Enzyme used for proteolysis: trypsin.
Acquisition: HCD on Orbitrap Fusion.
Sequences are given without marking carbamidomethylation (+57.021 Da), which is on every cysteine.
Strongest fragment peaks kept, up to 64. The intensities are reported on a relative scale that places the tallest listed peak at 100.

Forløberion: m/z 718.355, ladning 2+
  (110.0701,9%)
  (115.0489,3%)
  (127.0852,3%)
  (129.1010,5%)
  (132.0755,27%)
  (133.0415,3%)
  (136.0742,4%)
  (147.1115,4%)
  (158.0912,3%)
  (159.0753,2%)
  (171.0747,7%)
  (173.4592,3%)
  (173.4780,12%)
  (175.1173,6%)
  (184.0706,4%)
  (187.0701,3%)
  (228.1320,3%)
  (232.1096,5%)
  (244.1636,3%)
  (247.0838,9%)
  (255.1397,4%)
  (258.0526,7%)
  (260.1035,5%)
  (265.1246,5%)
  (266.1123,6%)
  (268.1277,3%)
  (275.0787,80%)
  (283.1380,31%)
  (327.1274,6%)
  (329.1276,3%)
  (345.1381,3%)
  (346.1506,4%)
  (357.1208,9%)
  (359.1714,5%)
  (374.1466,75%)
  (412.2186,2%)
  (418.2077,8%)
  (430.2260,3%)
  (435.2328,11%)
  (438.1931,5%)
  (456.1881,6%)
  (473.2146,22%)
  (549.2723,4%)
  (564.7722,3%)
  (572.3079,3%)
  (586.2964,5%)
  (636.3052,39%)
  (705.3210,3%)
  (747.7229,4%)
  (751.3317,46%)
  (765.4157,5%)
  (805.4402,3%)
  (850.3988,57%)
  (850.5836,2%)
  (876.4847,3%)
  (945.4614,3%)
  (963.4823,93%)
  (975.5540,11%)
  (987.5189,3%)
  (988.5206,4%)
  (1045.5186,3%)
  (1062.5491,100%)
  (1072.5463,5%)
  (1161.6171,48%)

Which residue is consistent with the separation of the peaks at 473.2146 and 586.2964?
The residue matching the gap of 113.0818 is leucine or isoleucine (L/I), residue mass 113.0841.

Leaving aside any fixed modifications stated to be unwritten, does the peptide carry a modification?
No.

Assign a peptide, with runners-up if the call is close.
1. NCVVLVDSNPYR (confidence 99%)

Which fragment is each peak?
175.1173 (y1+), 435.2328 (y3+), 549.2723 (y4+), 636.3052 (y5+), 751.3317 (y6+), 850.3988 (y7+), 963.4823 (y8+), 1062.5491 (y9+), 1161.6171 (y10+), 275.0787 (b2+), 374.1466 (b3+), 473.2146 (b4+), 586.2964 (b5+), 158.0912 (y1-NH3+), 418.2077 (y3-NH3+), 1045.5186 (y9-NH3+), 572.3079 (y10-H2O++), 258.0526 (b2-NH3+), 357.1208 (b3-NH3+), 456.1881 (b4-NH3+), 247.0838 (a2+), 346.1506 (a3+), 232.1096 (int CV-CO), 260.1035 (int CV), 359.1714 (int CVV), 133.0415 (immonium C(cam)), 136.0742 (immonium Y)

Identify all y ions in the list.
y1, y3, y4, y5, y6, y7, y8, y9 and y10.

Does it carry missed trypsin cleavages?
Count: 0.

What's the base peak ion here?
Ion y9+ is the peak at m/z 1062.5491: the last 9 residues (VLVDSNPYR), charge 1+.